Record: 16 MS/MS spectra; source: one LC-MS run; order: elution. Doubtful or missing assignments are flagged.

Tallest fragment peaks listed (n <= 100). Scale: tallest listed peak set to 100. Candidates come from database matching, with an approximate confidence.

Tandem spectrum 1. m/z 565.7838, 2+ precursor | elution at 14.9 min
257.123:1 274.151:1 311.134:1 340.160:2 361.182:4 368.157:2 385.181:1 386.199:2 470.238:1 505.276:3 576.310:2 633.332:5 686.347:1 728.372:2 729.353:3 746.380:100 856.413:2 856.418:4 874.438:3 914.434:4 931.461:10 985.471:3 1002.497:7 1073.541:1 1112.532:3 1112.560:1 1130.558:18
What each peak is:
- 746.380: y6
- 874.438: y7
- 257.123: b3
- 385.181: b4
- 728.372: y6-H2O
- 729.353: y6-NH3
- 856.418: y7-H2O
- 368.157: b4-NH3
- 1130.558: parent
Best hit: AANQDEAKQR (weak, 55%) / anything else (weak, 45%)

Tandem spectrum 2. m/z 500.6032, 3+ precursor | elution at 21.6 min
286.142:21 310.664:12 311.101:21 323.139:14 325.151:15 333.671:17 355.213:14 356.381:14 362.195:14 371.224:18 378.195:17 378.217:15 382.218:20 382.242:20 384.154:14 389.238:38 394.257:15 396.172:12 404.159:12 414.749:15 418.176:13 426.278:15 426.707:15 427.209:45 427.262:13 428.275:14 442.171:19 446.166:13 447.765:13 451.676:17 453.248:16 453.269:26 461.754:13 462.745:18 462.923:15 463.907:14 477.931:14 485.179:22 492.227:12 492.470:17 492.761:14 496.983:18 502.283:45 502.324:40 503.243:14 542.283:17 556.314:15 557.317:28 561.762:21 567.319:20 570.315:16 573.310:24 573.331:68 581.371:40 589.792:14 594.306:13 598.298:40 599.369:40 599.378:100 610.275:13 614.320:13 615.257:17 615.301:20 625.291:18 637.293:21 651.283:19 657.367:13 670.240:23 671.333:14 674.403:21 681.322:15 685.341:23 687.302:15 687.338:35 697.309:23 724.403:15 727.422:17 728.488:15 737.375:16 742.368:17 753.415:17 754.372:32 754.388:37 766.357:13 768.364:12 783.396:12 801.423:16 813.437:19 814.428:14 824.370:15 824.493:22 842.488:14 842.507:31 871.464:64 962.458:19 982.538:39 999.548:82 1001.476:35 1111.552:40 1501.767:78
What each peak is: nothing assigned
Best hit: unknown

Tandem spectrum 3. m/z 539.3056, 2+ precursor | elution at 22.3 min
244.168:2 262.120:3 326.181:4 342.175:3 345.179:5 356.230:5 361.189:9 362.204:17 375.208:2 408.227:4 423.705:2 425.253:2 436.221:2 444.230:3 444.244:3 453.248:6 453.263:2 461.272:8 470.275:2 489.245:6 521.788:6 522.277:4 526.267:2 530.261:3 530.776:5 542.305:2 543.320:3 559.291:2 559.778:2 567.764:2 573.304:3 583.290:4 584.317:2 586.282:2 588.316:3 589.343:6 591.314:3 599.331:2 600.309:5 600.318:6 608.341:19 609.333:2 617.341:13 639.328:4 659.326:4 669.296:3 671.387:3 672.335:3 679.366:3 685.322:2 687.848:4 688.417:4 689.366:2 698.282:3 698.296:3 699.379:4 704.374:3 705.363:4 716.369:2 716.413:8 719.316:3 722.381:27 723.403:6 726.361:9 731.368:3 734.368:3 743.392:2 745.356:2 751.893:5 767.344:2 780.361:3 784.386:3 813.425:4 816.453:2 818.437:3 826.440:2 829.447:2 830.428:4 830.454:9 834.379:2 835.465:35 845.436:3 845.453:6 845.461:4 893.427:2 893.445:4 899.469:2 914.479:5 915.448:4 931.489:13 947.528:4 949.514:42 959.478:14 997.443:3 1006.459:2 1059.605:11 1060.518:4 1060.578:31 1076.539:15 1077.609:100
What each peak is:
- 608.341: y5
- 722.381: y6
- 835.465: y7
- 949.514: y8
- 356.230: b3
- 470.275: b4
- 584.317: b5
- 931.489: b8
- 591.314: y5-NH3
- 705.363: y6-NH3
- 818.437: y7-NH3
- 453.248: b4-NH3
- 914.479: b8-NH3
- 1077.609: parent
- 342.175: int NIN
Best hit: KNINNYLAK (strong, 90%)
PTMs: none
Theoretical neutral mass: 1076.5978 Da
Bond coverage: 6 of 8
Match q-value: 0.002

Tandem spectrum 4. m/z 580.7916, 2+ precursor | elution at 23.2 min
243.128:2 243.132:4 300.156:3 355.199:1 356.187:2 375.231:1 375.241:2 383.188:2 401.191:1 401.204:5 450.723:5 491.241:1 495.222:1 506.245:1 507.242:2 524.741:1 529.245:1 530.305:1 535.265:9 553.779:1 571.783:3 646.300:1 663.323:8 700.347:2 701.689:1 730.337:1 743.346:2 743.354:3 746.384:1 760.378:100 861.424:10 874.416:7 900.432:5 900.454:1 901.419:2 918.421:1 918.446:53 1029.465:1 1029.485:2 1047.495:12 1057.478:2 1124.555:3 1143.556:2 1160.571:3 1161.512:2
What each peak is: nothing assigned
Best hit: unknown

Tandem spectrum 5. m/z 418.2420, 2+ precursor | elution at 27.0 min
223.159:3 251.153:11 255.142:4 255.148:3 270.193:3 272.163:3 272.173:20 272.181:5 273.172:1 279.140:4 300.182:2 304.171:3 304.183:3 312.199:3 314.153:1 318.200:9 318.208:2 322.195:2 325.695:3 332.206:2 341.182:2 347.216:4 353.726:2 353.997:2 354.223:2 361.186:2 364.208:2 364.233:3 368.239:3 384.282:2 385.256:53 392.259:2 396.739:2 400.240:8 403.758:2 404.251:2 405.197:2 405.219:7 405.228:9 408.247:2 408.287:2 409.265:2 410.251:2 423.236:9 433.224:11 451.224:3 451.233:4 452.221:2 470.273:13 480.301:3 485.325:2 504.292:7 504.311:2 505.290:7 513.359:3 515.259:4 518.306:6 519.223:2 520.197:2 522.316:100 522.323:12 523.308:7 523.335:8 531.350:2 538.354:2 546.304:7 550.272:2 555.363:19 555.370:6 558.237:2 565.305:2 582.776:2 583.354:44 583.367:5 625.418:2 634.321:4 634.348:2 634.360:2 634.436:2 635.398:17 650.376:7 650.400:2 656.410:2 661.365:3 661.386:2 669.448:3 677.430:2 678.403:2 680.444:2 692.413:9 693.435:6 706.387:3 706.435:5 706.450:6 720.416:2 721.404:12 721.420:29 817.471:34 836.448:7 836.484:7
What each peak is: nothing assigned
Best hit: unknown

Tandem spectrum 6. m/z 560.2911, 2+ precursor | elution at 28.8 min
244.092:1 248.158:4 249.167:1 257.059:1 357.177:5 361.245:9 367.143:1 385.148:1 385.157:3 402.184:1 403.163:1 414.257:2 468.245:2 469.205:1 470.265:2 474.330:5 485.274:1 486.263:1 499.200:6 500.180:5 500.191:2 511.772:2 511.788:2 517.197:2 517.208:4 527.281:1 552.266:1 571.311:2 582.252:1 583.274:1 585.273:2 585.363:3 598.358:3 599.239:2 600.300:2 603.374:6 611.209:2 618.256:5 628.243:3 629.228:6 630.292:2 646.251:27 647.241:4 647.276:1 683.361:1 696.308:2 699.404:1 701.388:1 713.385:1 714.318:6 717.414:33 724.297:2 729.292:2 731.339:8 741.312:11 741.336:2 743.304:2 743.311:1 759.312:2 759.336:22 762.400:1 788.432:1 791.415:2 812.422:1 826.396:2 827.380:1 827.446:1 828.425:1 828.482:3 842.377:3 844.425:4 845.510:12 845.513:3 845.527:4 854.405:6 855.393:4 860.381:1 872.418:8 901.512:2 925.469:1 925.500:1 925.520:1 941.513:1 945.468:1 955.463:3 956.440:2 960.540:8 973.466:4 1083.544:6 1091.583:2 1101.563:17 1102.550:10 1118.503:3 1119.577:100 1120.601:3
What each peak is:
- 361.245: y3
- 474.330: y4
- 244.092: b2
- 646.251: b5
- 759.336: b6
- 860.381: b7
- 973.466: b8
- 469.205: b4-NH3
- 628.243: b5-H2O
- 629.228: b5-NH3
- 741.336: b6-H2O
- 842.377: b7-H2O
- 955.463: b8-H2O
- 956.440: b8-NH3
- 618.256: a5
- 731.339: a6
- 945.468: a8
- 1119.577: parent
Best hit: NENKC(cam)ITLK (weak, 50%) / anything else (weak, 50%)

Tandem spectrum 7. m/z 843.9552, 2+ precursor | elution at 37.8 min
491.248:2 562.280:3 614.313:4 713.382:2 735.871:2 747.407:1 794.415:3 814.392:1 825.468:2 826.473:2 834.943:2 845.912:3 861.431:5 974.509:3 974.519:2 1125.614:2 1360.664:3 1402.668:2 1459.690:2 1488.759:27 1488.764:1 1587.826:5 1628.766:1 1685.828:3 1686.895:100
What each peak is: nothing assigned
Best hit: no reliable match

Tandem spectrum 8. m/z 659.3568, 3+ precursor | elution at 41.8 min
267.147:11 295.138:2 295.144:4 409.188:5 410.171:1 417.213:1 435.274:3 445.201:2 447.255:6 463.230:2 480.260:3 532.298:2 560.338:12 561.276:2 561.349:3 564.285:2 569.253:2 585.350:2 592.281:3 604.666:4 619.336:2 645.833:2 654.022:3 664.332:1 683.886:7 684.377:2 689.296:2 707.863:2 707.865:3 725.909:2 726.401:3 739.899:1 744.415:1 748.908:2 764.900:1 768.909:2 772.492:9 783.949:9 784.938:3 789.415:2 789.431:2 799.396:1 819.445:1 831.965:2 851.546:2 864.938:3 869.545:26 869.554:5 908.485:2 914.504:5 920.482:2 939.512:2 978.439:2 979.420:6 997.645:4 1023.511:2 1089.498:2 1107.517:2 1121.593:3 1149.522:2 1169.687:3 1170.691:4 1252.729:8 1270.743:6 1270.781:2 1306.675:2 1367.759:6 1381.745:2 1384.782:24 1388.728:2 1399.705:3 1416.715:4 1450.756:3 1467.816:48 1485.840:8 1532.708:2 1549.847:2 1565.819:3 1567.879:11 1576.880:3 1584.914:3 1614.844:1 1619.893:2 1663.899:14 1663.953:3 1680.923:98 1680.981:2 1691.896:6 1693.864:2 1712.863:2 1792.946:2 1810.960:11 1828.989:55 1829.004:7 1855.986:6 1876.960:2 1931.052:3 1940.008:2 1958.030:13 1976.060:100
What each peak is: nothing assigned
Best hit: no peptide assigned

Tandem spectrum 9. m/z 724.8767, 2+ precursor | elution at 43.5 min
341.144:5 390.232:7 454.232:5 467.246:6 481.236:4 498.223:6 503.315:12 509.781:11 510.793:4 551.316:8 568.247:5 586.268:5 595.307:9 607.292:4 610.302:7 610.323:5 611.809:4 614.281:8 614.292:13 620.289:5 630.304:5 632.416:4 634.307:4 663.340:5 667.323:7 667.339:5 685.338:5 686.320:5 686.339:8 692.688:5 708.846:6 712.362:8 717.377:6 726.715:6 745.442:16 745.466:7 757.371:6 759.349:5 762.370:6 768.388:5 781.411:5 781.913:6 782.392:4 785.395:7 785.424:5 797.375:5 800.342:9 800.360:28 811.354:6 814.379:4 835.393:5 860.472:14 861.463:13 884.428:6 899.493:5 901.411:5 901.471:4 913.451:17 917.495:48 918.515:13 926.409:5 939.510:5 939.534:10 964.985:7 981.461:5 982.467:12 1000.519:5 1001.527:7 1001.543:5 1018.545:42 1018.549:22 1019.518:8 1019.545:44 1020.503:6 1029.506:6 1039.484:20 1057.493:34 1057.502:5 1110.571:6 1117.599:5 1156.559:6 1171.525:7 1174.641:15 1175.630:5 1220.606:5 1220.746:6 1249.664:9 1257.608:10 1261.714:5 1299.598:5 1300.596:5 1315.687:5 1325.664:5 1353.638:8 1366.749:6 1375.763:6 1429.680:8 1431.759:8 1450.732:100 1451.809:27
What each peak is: nothing assigned
Best hit: no confident match

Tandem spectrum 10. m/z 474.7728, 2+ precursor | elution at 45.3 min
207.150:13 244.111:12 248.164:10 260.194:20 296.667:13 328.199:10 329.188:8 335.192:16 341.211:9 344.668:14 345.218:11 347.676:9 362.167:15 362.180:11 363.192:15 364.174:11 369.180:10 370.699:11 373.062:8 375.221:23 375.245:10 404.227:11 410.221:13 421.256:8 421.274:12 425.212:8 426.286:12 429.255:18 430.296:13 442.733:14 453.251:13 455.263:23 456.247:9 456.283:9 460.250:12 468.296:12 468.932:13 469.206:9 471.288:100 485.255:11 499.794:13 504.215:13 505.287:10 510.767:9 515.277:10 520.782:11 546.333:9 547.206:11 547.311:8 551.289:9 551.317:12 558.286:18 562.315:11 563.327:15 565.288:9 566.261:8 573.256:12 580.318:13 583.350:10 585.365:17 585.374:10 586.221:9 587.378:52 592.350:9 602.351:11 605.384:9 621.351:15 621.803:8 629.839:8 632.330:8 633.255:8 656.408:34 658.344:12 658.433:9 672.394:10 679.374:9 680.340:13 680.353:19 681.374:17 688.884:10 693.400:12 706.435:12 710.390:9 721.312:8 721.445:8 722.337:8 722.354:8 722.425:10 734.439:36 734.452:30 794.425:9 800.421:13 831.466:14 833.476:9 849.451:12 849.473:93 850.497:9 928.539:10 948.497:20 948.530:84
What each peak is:
- 260.194: y2
- 375.221: y3
- 587.378: y5
- 734.439: y6
- 849.473: y7
- 362.167: b3
- 456.283: y4-H2O
- 831.466: y7-H2O
- 948.530: parent
Best hit: VDFIVDIK (moderate, 70%) / anything else (very weak, 30%)

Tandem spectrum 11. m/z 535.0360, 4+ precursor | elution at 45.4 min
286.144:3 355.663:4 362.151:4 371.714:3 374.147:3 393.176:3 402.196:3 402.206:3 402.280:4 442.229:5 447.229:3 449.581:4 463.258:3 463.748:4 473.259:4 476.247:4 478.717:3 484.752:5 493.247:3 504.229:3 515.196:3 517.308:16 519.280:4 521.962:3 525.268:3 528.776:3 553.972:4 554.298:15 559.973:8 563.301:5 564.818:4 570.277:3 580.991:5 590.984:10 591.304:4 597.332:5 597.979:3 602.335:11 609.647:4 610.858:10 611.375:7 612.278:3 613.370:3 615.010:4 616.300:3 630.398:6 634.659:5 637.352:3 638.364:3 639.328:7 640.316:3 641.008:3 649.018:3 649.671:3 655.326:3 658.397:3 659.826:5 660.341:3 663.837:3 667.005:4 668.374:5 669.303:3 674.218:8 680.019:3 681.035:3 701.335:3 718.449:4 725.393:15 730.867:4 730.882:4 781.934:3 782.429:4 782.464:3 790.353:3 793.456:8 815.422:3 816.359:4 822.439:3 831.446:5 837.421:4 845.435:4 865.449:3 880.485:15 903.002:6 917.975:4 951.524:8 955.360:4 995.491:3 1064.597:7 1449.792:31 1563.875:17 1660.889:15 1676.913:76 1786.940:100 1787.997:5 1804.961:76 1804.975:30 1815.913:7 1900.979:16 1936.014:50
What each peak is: nothing assigned
Best hit: no confident match

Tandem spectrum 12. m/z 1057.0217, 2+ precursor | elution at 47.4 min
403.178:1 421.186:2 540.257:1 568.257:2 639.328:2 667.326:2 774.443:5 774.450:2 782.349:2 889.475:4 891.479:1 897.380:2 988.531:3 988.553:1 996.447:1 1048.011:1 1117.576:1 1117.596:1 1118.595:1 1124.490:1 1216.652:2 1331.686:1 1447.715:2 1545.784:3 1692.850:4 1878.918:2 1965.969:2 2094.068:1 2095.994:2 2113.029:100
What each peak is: nothing assigned
Best hit: no confident match

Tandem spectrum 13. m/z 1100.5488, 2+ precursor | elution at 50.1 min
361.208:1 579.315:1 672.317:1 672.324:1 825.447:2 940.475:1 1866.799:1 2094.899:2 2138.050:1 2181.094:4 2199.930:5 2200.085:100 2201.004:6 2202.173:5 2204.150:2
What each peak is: nothing assigned
Best hit: unidentified

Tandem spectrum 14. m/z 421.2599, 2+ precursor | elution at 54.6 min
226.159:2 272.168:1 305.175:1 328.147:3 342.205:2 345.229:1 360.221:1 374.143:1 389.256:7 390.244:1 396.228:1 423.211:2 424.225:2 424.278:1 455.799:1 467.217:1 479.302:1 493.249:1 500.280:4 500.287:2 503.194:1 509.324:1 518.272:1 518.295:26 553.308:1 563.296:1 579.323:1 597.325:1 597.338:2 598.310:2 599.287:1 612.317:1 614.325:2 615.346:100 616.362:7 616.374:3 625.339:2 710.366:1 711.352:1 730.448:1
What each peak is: nothing assigned
Best hit: no confident match

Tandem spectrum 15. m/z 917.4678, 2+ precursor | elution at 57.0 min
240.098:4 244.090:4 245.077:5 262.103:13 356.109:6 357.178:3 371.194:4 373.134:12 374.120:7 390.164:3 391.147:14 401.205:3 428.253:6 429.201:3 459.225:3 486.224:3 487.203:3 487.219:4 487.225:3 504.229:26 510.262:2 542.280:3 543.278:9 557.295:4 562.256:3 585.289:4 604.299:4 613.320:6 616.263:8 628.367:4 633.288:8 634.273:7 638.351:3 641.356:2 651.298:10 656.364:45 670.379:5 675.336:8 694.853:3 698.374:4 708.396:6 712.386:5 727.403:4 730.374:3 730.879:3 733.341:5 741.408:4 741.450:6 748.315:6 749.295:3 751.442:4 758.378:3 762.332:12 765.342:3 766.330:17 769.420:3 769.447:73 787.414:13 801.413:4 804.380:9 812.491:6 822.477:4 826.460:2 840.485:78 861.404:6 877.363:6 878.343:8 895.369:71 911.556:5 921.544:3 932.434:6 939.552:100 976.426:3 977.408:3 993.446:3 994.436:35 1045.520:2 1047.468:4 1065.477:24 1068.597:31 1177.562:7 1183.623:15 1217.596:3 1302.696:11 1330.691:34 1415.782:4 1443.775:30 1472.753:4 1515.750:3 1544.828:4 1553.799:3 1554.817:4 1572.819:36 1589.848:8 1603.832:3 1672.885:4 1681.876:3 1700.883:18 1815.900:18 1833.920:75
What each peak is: nothing assigned
Best hit: no confident match

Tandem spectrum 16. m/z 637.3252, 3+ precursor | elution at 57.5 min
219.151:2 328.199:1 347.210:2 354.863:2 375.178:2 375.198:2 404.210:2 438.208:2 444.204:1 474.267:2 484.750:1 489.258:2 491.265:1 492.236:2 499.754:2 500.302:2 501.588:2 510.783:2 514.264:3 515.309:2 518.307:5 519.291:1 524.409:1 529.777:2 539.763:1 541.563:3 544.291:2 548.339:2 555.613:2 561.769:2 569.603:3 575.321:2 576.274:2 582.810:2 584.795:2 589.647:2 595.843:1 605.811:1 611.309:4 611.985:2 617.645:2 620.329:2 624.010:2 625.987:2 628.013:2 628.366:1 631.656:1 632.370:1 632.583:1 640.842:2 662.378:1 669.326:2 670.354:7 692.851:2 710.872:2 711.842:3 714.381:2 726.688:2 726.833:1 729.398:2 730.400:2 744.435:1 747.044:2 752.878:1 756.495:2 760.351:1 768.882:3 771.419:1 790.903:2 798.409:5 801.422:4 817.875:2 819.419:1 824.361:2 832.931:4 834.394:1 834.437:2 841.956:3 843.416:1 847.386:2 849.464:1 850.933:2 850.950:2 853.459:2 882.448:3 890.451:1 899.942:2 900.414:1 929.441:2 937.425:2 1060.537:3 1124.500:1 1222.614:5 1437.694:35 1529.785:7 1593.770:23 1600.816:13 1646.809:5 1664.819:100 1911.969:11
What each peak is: nothing assigned
Best hit: none found

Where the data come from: The sample was sourced from Chryseobacterium nematophagum. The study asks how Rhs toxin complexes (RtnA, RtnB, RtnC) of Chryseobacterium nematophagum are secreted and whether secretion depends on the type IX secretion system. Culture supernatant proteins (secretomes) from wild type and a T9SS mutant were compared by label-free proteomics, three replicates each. Conditions of this sample: material: culture supernatant (secreted proteins); time: overnight culture; extract: TCA precipitation. Digestion: trypsin. The instrument used was timsTOF HT.